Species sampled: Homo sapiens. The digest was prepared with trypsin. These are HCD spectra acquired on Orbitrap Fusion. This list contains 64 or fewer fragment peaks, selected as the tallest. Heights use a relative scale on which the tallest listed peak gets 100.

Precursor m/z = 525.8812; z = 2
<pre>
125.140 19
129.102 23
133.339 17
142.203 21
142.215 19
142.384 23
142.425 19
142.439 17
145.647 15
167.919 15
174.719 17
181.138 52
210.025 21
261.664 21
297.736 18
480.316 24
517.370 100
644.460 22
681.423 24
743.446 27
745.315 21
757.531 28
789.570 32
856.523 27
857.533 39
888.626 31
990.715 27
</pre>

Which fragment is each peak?
181.14	y1+
517.37	precursor-NH3++
644.46	b6+
757.53	b7+
789.57	y7+
888.63	y8+

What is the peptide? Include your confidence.
R(+6.02)VLGLVLLR(+6.02), probability 99%

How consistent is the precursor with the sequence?
Using the theoretical m/z of 525.8811, one obtains an error of +0.2 ppm.